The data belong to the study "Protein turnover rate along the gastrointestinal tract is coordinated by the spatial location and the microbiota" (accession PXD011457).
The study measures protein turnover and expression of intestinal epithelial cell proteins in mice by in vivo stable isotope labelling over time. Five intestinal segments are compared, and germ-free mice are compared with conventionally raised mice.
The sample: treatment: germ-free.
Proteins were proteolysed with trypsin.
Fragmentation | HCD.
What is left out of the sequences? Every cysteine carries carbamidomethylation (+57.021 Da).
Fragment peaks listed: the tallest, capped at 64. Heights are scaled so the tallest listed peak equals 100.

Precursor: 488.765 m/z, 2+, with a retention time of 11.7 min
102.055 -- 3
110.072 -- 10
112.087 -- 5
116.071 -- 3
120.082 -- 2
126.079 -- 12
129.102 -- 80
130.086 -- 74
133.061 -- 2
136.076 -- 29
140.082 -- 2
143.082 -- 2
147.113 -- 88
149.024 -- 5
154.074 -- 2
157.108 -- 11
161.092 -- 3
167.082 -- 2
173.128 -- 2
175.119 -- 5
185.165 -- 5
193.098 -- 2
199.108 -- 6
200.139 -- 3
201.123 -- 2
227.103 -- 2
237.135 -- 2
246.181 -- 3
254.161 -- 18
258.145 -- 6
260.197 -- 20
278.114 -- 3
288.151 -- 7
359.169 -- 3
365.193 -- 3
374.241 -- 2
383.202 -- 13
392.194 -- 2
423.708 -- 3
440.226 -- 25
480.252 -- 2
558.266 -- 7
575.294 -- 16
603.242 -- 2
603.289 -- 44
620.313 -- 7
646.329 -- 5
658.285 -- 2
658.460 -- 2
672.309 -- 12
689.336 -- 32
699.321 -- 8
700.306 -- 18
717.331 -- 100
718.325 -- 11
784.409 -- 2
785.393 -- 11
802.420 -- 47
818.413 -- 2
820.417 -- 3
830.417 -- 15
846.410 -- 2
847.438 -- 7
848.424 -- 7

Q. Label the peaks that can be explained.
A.
  147.113 y1
  260.197 y2
  374.241 y3
  820.417 y7
  254.161 b2
  383.202 b3
  440.226 b4
  603.289 b5
  717.331 b6
  359.169 b6²⁺
  830.417 b7
  129.102 y1-H2O
  130.086 y1-NH3
  237.135 b2-NH3
  365.193 b3-H2O
  699.321 b6-H2O
  700.306 b6-NH3
  575.294 a5
  689.336 a6
  802.420 a7
  480.252 precursor-NH3²⁺
  199.108 internal PE-CO
  227.103 internal PE
  278.114 internal YN
  102.055 Imm-E
  112.087 Imm-R-NH3
  136.076 Imm-Y

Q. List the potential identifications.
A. RPEGYNLK
Probability correct: 0.99

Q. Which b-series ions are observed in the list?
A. b2, b3, b4, b5, b6 and b7.

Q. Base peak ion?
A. You are looking at b6 at m/z 717.331, which corresponds to the first 6 residues (RPEGYN), charge 1+.